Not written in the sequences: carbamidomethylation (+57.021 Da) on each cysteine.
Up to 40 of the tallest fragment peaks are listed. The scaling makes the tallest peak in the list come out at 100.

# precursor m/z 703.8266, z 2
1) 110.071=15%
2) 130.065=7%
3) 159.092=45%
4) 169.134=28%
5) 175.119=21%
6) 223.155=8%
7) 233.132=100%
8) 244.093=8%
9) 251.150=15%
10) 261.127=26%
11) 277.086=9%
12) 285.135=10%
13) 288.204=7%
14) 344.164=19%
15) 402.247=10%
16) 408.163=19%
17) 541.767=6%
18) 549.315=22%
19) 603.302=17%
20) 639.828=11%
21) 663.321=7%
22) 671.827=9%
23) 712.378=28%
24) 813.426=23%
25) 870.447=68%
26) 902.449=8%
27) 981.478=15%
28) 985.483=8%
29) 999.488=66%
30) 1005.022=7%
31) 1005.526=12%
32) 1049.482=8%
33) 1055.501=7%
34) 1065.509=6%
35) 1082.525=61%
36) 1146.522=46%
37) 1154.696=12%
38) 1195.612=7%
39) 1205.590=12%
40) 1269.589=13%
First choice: M(+15.99)IM(+15.99)EGTYFNIR
Probability: 0.99
PTMs: oxidation on M1 and oxidation on M3
Explained intensity: 67%
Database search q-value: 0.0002
Precursor neutral mass: 1405.639 Da
Peak identities:
* 175.12 = y1
* 288.20 = y2
* 402.25 = y3
* 549.32 = y4
* 712.38 = y5
* 813.43 = y6
* 870.45 = y7
* 999.49 = y8
* 1146.52 = y9
* 261.13 = b2
* 408.16 = b3
* 981.48 = y8-H2O
* 1082.53 = y9-CH4SO
* 1195.61 = y10-CH4SO
* 344.16 = b3-CH4SO
* 233.13 = a2
* 671.83 = p-CH4SO++
* 277.09 = int M(+15.99)E

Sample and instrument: The sample analysed here came from Prevotella intermedia ATCC 25611 = DSM 20706. Experimental condition: strain: ATCC 25611. Cleavage enzyme: trypsin. The instrument in this experiment was Orbitrap Fusion Lumos; ions were fragmented by HCD.